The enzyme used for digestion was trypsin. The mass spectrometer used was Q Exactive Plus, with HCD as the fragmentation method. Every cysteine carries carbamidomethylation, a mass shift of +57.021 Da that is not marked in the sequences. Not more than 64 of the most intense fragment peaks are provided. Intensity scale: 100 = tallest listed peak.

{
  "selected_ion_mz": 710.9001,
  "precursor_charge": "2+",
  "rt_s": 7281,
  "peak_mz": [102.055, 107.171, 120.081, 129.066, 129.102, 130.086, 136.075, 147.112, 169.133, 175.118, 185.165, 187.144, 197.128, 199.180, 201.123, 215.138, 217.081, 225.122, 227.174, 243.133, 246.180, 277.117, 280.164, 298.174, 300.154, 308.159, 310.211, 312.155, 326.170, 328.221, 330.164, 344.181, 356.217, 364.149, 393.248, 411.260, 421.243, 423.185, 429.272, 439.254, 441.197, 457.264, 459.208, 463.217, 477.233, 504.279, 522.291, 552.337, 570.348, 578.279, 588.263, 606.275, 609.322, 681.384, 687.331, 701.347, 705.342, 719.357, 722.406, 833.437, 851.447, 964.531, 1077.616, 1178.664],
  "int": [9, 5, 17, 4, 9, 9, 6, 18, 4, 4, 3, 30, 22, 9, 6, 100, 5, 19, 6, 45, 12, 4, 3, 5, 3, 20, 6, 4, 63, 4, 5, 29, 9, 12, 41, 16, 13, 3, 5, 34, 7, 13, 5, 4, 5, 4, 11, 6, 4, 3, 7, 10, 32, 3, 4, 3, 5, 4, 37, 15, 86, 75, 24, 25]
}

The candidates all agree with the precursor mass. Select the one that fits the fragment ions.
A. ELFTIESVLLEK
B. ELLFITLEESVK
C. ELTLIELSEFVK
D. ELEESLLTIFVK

C
The matched b and y ions number 3 for A, 5 for B, 14 for C and 6 for D.

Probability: 99%
Identified fragments:
mz,ion
215.138,a_2
851.447,y_7
964.531,y_8
326.170,b_3-H2O
243.133,b_2
393.248,y_3
722.406,y_6
439.254,b_4-H2O
609.322,y_5
344.181,b_3
1178.664,y_10
1077.616,y_9
225.122,b_2-H2O
147.112,y_1
120.081,imm(F)
833.437,y_7-H2O
457.264,b_4
246.180,y_2
364.149,int. SEF
522.291,y_4
356.217,int. LIE
129.102,y_1-H2O
102.055,a_1
130.086,y_1-NH3
199.180,int. LI-CO
552.337,b_5-H2O
310.211,int. LTL-H2O
201.123,int. LS
227.174,int. LI
477.233,int. LSEF
459.208,int. ELSE
217.081,int. SE
429.272,a_4
330.164,int. ELS
312.155,int. ELS-H2O
463.217,int. SEFV
328.221,int. LTL
504.279,y_4-H2O
570.348,b_5
277.117,int. EF
681.384,b_6-H2O